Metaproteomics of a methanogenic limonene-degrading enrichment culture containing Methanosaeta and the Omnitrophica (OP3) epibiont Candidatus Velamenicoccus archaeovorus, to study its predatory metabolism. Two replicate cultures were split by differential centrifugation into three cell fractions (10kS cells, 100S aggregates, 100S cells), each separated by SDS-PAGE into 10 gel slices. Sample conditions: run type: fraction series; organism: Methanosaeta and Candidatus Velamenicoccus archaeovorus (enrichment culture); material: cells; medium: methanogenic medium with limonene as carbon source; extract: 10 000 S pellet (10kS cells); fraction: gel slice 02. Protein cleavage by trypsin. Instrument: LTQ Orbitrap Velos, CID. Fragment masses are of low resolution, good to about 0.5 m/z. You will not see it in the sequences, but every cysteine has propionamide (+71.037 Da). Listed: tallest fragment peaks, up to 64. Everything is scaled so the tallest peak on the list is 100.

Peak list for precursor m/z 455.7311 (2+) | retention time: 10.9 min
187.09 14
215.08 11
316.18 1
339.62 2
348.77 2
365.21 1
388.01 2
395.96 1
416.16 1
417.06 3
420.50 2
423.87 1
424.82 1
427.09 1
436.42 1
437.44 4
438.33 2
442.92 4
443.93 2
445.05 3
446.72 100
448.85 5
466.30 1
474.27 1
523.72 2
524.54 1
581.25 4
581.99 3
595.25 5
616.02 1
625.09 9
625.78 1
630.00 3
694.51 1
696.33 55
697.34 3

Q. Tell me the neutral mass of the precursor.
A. 909.448 Da = 2 × (m/z − 1.00728).

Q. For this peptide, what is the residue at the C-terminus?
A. Lysine (K).

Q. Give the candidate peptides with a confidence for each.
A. TLTETAM(ox)K
Certainty: confident

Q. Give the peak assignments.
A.
a2 187.09
b2 215.08
y6-H2O²⁺ 339.62
y6²⁺ 348.77
precursor-H2O²⁺ 446.72
y5 595.25
y6 696.33
y6+i 697.34